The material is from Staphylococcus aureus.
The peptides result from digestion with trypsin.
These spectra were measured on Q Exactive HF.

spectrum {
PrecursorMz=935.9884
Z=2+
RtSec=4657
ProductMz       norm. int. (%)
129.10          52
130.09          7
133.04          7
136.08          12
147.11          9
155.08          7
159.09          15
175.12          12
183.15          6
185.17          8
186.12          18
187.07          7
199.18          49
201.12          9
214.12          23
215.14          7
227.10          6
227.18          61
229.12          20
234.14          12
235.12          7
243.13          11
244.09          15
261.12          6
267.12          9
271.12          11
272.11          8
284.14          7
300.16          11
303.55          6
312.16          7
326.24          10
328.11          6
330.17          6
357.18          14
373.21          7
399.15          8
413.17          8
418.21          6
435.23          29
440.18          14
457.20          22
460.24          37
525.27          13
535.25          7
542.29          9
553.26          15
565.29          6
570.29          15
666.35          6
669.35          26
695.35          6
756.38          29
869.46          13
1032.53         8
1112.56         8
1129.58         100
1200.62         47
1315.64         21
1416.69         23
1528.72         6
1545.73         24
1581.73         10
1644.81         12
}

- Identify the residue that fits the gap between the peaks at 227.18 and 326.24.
  The spacing comes out at 99.06. That corresponds to valine (V), residue mass 99.07.

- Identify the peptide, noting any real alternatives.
  LLVETDAPYLSPHPYR
Certainty: confident, 99%
Not ruled out: none

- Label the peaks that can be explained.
  175.12 → y1 +R
435.23 → y3 +PY
669.35 → y5 +PH
756.38 → y6 +S
869.46 → y7 +L
1032.53 → y8 +Y
1129.58 → y9 +P
565.29 → y9(2+)
1200.62 → y10 +A
1315.64 → y11 +D
1416.69 → y12 +T
1545.73 → y13 +E
1644.81 → y14 +V
227.18 → b2 +LL
326.24 → b3 +V
418.21 → y3-17
1112.56 → y9-17
1528.72 → y13-17
199.18 → a2
187.07 → int(DA)
201.12 → int(LS)
229.12 → int(VE)
235.12 → int(PH)
261.12 → int(PY)
312.16 → int(VET-18)
330.17 → int(VET)
695.35 → int(PYLSPH)
136.08 → immonium Y